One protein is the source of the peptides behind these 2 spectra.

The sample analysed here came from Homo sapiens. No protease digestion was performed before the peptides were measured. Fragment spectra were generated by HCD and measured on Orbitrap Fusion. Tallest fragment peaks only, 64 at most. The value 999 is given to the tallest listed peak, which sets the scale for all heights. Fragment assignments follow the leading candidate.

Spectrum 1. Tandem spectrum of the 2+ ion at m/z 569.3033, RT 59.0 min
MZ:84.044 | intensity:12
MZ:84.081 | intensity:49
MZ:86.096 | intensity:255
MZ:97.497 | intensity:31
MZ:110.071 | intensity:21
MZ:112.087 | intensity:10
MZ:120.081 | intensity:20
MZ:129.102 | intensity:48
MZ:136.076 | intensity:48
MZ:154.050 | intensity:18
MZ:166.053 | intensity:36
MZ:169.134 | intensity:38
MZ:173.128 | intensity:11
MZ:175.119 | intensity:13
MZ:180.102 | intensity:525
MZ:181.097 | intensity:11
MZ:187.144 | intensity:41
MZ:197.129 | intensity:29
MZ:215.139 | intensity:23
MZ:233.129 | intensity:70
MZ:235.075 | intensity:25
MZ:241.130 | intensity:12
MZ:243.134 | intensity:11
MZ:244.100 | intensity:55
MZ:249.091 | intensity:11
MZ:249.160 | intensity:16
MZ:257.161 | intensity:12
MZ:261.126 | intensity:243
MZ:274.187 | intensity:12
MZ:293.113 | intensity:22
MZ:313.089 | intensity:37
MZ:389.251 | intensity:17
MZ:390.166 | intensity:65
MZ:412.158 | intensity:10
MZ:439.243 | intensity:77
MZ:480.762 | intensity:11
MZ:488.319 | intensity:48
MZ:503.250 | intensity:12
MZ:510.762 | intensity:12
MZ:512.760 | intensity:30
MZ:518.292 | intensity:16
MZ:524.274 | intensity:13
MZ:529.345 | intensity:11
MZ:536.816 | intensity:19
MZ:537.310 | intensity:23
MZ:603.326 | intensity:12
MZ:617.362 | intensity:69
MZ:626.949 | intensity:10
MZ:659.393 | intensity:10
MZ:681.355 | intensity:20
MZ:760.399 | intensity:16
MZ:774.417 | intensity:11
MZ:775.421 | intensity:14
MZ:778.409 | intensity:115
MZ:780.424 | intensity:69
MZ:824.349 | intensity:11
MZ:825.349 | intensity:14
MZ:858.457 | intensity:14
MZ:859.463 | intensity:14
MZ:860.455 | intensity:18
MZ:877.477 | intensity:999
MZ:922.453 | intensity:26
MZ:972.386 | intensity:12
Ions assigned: 84.044 = E-H2O immonium, 86.096 = L/I immonium, 112.087 = R-NH3 immonium, 136.076 = Y immonium, 187.144 = internal LT-CO, 197.129 = b2-CH4SO, 215.139 = internal LT, 233.129 = a2, 243.134 = internal EL, 257.161 = y2-NH3, 261.126 = b2, 274.187 = y2, 293.113 = internal YE, 390.166 = internal PYE, 439.243 = y7(2+), 480.762 = y8-CH4SO(2+), 488.319 = y4, 503.250 = internal PYEL, 510.762 = b8(2+), 512.760 = y8(2+), 617.362 = y5, 760.399 = internal PYELTR, 780.424 = y6, 859.463 = y7-H2O, 860.455 = y7-NH3, 877.477 = y7
Proposed peptide: IM[+15.9949]PYELTRV
Confidence: near certain, 99%
Other contenders: -

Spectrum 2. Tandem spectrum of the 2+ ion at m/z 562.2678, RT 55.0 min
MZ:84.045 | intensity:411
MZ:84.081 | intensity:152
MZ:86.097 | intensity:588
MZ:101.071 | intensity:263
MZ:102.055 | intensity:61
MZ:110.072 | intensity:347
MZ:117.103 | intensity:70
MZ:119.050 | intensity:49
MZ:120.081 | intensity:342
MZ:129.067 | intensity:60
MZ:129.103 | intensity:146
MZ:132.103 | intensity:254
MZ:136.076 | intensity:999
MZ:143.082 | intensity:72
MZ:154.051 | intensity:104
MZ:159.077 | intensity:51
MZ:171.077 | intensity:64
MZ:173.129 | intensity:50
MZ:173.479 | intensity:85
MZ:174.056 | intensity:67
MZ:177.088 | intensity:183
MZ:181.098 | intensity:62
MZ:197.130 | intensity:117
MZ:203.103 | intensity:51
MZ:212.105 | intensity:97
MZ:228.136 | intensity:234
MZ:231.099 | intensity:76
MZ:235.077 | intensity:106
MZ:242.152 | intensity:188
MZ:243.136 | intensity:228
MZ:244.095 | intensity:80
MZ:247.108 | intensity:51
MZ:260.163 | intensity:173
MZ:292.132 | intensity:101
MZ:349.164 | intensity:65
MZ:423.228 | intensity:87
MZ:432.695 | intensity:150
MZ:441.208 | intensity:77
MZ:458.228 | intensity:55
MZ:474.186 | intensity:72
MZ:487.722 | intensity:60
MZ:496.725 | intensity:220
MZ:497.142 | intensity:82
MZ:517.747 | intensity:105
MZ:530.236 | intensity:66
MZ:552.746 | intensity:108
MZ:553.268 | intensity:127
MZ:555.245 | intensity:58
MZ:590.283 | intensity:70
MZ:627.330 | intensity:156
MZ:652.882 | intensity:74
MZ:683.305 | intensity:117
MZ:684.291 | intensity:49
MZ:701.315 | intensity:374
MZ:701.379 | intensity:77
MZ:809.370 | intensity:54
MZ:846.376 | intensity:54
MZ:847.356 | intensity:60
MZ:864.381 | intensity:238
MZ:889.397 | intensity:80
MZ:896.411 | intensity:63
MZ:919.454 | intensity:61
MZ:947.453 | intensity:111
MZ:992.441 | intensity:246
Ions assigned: 84.045 = E-H2O immonium, 86.097 = L/I immonium, 101.071 = Q immonium, 102.055 = E immonium, 132.103 = y1, 136.076 = Y immonium, 203.103 = internal TE-CO, 228.136 = b2, 231.099 = internal TE, 242.152 = y2-H2O, 243.136 = y2-NH3, 244.095 = internal DQ, 260.163 = y2, 292.132 = internal QY, 423.228 = y3, 458.228 = b4, 474.186 = internal QTED, 553.268 = prec-H2O(2+), 555.245 = b5-H2O, 683.305 = b6-H2O, 684.291 = b6-NH3, 701.315 = b6, 846.376 = b7-H2O, 847.356 = b7-NH3, 864.381 = b7, 896.411 = y7, 992.441 = b8
Proposed peptide: VQTEDQYQL
Confidence: near certain, 98%
Other contenders: -

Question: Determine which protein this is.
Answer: Receptor-type tyrosine-protein phosphatase F (PTPRF, P10586).